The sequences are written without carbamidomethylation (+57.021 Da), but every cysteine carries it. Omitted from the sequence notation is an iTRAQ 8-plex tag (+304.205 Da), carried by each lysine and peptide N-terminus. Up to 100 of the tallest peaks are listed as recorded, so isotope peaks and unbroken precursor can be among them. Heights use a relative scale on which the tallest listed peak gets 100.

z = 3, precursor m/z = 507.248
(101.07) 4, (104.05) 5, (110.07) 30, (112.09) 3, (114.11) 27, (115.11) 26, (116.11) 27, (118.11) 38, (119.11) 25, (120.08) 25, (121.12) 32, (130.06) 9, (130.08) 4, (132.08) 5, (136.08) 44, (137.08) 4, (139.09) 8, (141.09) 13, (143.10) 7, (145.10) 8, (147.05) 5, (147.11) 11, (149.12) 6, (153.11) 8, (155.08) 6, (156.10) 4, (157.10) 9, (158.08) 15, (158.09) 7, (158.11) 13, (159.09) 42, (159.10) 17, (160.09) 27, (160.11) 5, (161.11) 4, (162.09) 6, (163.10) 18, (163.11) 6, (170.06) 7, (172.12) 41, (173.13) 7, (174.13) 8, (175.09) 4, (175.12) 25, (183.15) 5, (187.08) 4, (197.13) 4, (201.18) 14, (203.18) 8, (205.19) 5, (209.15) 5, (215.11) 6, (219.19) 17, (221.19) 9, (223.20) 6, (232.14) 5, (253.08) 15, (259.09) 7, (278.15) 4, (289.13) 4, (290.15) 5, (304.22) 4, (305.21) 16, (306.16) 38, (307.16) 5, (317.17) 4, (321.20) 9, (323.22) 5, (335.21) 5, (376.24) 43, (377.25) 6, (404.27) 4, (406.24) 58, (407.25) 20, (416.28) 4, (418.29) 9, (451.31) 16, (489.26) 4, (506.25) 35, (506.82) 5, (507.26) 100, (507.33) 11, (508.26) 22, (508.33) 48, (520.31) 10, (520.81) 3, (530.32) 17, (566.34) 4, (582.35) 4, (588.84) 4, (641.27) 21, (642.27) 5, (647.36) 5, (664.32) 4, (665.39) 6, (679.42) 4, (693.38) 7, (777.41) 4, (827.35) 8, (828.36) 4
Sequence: APGYWGYDMR
Posterior probability: 99%
Modifications: only the fixed ones; Elemental formula: C63[13C]7H98N17[15N]O18S; Theoretical neutral mass: 1518.7232 Da; Intensity explained: 35%; Bonds covered: 6 of 9; Species: Penaeus vannamei; Observed mass: 1518.722 Da; Termini: one end was not made by the enzyme
Peak identities: 175.12 (y1), 306.16 (y2), 641.27 (y5), 827.35 (y6), 376.24 (b1), 530.32 (b3), 693.38 (b4), 158.09 (y1-NH3), 289.13 (y2-NH3), 665.39 (a4), 104.05 (Imm-M), 112.09 (Imm-R-NH3), 136.08 (Imm-Y), 159.09 (Imm-W), 114.11 (reporter ion), 115.11 (reporter ion), 116.11 (reporter ion), 118.11 (reporter ion), 119.11 (reporter ion), 121.12 (reporter ion), 137.08 (Imm-Y 13C), 307.16 (y2 13C), 377.25 (b1 13C), 642.27 (y5 13C)

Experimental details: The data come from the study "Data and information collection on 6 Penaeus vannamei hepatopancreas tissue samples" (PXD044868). The sample was obtained from Penaeus vannamei. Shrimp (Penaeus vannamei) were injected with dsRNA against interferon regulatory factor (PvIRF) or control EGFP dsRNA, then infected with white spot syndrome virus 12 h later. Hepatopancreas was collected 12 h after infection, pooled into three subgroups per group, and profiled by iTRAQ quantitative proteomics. Hepatopancreas protein extraction, iTRAQ labelling of pooled subgroups (3 per group), LC-MS/MS on a Q Exactive HF. Sample conditions: material: hepatopancreas; treatment: white spot syndrome virus infection; time: 12 h post infection. The protease here was trypsin. MS instrument: Q Exactive HF.